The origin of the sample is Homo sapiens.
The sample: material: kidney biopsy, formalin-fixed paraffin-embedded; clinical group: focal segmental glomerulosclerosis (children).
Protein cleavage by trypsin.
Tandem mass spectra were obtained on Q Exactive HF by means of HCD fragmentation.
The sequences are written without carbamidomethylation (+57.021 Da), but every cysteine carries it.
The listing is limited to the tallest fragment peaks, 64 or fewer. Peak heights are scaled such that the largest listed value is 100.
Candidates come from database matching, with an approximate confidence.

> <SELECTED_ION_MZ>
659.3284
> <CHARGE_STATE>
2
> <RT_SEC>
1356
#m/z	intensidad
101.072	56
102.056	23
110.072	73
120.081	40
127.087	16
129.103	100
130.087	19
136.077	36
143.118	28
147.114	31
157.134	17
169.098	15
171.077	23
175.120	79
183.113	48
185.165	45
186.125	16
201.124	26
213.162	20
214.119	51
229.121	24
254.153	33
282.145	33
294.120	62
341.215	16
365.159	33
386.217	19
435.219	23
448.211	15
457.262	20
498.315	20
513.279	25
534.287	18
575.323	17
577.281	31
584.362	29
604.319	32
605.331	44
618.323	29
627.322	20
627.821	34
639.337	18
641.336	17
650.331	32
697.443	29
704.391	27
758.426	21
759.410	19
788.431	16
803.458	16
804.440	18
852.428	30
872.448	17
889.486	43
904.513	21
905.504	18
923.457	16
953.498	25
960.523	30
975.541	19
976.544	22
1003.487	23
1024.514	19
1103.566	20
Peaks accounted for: 175.120 = y1, 639.337 = y5, 852.428 = y7, 953.498 = y8, 1024.514 = y9, 294.120 = b2, 365.159 = b3, 889.486 = y8-CH4SO, 960.523 = y9-CH4SO, 627.322 = parent-CH4SO++, 101.072 = Q immonium, 110.072 = H immonium, 120.081 = F immonium
Putative peptide: [Formyl]-QHATNVGIM[Oxidation]FR
Estimated confidence: highly likely
Could also be: none in contention
Elemental formula: C56H88N18O17S; Calculated monoisotopic mass: 1316.6296 Da; Matched intensity: 28%; Cleavages seen: 5 of 10; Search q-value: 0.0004; Protein: Fumarylacetoacetase (FAH, P16930); Order not shown by the fragments: Q1-H2, N5-V6, G7-F10